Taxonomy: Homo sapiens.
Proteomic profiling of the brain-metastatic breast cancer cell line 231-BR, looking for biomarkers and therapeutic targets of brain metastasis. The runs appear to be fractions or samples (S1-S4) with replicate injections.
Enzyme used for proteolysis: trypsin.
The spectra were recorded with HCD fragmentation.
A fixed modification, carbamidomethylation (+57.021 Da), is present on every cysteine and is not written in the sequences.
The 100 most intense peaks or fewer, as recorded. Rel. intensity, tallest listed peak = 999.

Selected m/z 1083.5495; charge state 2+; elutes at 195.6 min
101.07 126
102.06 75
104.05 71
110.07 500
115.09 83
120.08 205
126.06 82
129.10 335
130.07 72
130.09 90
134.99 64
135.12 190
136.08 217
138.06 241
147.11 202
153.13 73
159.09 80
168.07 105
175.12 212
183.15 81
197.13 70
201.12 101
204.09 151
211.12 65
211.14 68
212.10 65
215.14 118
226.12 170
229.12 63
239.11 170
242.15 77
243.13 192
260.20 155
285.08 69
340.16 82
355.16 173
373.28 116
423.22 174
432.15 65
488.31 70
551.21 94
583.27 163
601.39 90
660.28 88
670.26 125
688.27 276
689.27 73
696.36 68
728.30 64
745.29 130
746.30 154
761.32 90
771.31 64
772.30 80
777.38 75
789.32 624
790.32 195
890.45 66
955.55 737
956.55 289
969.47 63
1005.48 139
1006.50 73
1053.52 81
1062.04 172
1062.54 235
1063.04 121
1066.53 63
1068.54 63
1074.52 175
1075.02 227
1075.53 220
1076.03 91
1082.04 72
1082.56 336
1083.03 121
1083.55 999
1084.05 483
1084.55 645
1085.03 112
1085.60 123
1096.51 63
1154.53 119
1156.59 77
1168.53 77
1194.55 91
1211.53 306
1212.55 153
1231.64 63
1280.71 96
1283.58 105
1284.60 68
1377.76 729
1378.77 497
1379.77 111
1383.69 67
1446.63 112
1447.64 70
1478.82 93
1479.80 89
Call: [+43.0058]-GDSFTHTPPLDPQELDILK
Conf.: good
Alternative assignments: none in contention
Modifications: carbamylation on the N-terminus
Monoisotopic mass: 2165.0641 Da
Precursor mass error: +9.4 ppm
Explained intensity: 56%
Backbone bonds with an ion: 11 of 18
From protein: Epidermal growth factor receptor (EGFR, P00533)
Position in protein: 378-396
Species: Homo sapiens
Observed mass: 2165.084 Da
Order not fixed by the main ion series: G1-T5, P9-L10, P12-E14
Annotation: y1 at 147.11; y2 at 260.20; y3 at 373.28; y4 at 488.31; y5 at 601.39; y8 at 955.55; y11 at 1280.71; y12 at 1377.76; y13 at 1478.82; b5 at 551.21; b6 at 688.27; b7 at 789.32; b10 at 1096.51; b11 at 1211.53; y1-H2O at 129.10; y1-NH3 at 130.09; b3-H2O at 285.08; b4-H2O at 432.15; b6-H2O at 670.26; b7-H2O at 771.31; a6 at 660.28; a7 at 761.32; prec-H2O^2 at 1074.52; internal PL-CO at 183.15; internal LD-CO at 201.12; internal TH-CO at 211.12; internal PL at 211.14; internal EL-CO at 215.14; internal PQ at 226.12; internal LD at 229.12; internal TH at 239.11; internal EL at 243.13; internal THT at 340.16; internal PQE at 355.16; internal PPLD at 423.22; internal PQELD at 583.27; internal PQELDI at 696.36; imm(Q) at 101.07; imm(E) at 102.06; imm(H) at 110.07; imm(F) at 120.08; b6 M+1 at 689.27; b7 M+1 at 790.32; y8 M+1 at 956.55; prec-H2O^2 M+1 at 1075.02; prec-H2O^2 M+2 at 1075.53; prec-H2O^2 M+3 at 1076.03; b11 M+1 at 1212.55; y12 M+1 at 1378.77; y12 M+2 at 1379.77